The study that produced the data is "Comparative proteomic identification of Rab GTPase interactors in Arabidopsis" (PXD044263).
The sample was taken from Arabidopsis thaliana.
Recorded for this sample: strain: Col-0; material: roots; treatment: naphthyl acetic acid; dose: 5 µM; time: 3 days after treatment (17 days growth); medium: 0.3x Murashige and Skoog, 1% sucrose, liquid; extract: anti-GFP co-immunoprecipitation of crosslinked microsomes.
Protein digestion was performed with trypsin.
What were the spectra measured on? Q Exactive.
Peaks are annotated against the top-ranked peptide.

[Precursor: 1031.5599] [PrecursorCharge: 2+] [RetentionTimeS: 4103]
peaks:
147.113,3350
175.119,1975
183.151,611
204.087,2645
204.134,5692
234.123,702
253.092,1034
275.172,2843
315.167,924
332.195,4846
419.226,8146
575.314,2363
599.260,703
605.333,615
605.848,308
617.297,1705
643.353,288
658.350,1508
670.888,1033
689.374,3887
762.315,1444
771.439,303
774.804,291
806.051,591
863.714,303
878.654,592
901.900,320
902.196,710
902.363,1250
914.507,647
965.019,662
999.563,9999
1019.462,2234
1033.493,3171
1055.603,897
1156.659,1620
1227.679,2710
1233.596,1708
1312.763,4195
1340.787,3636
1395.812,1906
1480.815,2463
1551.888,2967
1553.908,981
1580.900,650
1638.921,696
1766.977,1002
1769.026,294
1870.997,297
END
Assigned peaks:
147.113: y1
204.134: y2
275.172: y3
332.195: y4
419.226: y5
575.314: y7
315.167: b4
689.374: b7
1055.603: b11
1156.659: b12
1227.679: b13
670.888: b14^2
658.350: y8-64
771.439: y9-64
999.563: p-64^2
Top hit: GVTGAFRPGVLTALM[Oxidation]GVSGAGK
Match confidence: 99%
PTMs: oxidation on M15; Elemental formula: C90H152N26O27S; Theoretical neutral mass: 2061.1041 Da; Precursor mass error: +0.6 ppm; Intensity explained: 53%; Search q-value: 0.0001; Precursor neutral mass: 2061.105 Da; Residues the ladder does not order: G1-G4, A5-R7, P8-L11, G16-V17